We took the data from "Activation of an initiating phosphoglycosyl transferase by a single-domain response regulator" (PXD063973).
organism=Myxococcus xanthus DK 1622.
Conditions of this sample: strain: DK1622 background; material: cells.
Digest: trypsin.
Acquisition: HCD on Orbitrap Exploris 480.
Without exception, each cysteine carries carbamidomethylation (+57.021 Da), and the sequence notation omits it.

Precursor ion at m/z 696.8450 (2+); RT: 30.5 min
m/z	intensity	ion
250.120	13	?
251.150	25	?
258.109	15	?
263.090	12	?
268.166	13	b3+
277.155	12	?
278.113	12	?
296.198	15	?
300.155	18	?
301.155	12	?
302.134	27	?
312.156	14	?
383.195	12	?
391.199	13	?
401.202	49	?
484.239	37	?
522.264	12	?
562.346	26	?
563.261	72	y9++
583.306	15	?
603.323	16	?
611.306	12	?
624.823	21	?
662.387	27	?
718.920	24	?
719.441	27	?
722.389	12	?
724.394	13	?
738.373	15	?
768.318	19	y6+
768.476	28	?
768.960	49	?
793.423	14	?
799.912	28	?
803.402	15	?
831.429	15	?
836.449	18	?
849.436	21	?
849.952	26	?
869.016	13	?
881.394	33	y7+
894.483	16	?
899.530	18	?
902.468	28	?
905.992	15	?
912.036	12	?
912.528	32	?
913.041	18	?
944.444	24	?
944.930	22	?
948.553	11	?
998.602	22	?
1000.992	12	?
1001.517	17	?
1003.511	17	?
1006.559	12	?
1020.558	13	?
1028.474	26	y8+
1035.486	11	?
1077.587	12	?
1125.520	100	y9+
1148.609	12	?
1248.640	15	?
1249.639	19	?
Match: GPLPFIEDDYAR (confidence 0.90)
Modified residues: none
Molecular formula: C64H93N15O20
Theoretical neutral mass: 1391.6721 Da
Precursor mass error: +2.4 ppm
Bond coverage: 4 of 11
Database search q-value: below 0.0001
Protein match: Tetratricopeptide repeat protein (MXAN_6891, Q1CX67)
Neutral mass: 1391.675 Da